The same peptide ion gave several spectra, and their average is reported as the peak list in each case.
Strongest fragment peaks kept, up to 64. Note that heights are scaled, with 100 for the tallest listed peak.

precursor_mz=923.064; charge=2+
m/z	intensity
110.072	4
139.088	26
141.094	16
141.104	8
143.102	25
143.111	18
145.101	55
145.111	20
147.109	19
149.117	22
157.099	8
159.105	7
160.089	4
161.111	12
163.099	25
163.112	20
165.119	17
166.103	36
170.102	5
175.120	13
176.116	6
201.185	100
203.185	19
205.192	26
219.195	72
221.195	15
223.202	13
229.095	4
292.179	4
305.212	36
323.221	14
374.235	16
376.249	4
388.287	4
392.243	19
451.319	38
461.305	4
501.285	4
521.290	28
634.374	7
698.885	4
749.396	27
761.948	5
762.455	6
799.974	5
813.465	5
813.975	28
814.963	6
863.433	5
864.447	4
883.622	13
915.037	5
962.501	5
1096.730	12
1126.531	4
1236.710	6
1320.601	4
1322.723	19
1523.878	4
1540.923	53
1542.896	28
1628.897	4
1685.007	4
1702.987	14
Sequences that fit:
#1 [iTRAQ8plex]-SEIDNVK[iTRAQ8plex]K[iTRAQ8plex]: 0.90
Formula: C60[13C]21H141N20[15N]3O24
Theoretical neutral mass: 1844.1135 Da
Matched intensity: 18%
Order not shown by the fragments: none
Peak labels: y1+ = 451.319; y2+ = 883.622; y4+ = 1096.730; b1+ = 392.243; b2+ = 521.290; b3+ = 634.374; b4+ = 749.396; b5+ = 863.433; b6+ = 962.501; intact tag = 305.212; b5+ isotope = 864.447

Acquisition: Material from Escherichia coli was analysed. Fragmentation method: HCD.